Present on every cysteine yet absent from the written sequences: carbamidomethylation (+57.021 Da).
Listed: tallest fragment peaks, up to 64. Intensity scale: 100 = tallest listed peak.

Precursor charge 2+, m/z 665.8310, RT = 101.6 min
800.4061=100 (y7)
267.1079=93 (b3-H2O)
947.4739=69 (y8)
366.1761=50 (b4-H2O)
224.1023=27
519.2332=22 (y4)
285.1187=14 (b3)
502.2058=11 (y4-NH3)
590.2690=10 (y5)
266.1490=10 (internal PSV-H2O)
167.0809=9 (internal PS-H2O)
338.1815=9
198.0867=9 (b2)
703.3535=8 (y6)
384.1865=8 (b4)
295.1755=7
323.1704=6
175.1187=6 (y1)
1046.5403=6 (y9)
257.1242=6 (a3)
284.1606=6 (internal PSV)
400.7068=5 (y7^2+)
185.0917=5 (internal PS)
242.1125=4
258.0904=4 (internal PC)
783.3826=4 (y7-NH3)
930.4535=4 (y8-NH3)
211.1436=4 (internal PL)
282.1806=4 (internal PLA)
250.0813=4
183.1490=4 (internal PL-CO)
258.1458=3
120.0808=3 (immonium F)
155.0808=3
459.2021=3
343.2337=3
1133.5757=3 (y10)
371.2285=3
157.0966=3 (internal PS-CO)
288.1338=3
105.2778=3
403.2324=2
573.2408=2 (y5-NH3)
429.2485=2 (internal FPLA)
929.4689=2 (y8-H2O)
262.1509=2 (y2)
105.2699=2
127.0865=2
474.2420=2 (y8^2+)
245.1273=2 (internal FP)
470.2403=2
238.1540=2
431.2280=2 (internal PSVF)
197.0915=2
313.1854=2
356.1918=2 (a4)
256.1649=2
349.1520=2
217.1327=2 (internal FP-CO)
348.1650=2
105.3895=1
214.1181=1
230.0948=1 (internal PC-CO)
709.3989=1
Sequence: [+43.0058]-GPSVFPLAPCSR (prob. 90%)
Modified residues: carbamylation on the N-terminus | Calculated monoisotopic mass: 1329.6500 Da | Mass error: -1.9 ppm | Stretches of unproven order: G1-P2, P9-C10

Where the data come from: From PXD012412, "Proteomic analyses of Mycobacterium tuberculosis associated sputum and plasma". The study's record names Mycobacterium tuberculosis and Homo sapiens. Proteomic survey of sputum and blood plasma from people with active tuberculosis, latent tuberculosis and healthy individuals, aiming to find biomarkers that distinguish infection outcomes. The proteins underwent trypsin digestion. The spectra come from Q Exactive, and fragmentation was by HCD.